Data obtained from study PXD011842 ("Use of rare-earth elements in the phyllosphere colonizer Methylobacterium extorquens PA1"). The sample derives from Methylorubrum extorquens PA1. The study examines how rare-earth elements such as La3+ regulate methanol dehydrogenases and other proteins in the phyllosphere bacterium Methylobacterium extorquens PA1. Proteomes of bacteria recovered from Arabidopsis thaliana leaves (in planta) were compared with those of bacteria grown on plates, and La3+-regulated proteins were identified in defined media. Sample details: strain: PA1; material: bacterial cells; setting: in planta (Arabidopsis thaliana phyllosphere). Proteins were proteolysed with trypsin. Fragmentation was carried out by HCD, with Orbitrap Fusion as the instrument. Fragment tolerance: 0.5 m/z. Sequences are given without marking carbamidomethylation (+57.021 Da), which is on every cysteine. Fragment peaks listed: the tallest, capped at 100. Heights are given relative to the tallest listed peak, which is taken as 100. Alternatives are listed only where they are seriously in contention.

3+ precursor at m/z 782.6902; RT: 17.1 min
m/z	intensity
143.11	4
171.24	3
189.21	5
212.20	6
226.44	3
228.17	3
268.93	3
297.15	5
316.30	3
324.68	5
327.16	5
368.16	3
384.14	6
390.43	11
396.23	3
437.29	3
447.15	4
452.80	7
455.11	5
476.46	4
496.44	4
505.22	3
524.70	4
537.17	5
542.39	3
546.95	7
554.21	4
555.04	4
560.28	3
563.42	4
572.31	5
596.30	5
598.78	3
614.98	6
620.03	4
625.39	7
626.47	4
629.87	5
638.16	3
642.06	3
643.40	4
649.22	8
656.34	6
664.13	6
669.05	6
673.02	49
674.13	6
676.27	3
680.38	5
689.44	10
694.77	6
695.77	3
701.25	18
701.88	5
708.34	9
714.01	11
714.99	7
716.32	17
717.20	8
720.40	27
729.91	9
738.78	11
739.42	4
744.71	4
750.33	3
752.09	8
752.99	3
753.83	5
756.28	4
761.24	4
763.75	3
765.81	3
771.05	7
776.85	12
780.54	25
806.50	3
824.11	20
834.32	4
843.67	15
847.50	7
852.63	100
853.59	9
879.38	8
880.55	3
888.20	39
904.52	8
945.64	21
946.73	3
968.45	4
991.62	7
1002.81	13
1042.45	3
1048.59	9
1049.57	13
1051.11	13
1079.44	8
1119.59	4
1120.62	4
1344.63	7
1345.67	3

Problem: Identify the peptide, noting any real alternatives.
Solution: STGPNDAGSGASPGAAGSGPTSGDKSR
Assignment confidence: near certain, 99%

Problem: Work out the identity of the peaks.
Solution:
- b2-H2O+, 171.24
- b2+, 189.21
- y3+, 390.43
- b6+, 572.31
- b7+, 643.40
- y15++, 673.02
- y24+++, 701.25
- y16++, 716.32
- y25+++, 720.40
- y17++, 752.09
- p-H2O+++, 776.85
- y18++, 780.54
- y19++, 824.11
- y20-H2O++, 843.67
- y8+, 847.50
- y20++, 852.63
- y21-H2O++ or y21-NH3++, 879.38
- y21++, 888.20
- y9+, 904.52
- y22++, 945.64
- y10+, 991.62
- y23++, 1002.81
- y11+, 1048.59
- y24++, 1051.11
- y25++, 1079.44
- y12+, 1119.59
- y12+ isotope, 1120.62

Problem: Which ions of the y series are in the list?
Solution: y3, y8, y9, y10, y11, y12, y15, y16, y17, y18, y19, y20, y21, y22, y23, y24 and y25.

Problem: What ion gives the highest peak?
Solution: m/z 852.63, ion y20++, the last 20 residues (GSGASPGAAGSGPTSGDKSR), charge 2+.

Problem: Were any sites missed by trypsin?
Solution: 1, located after K25.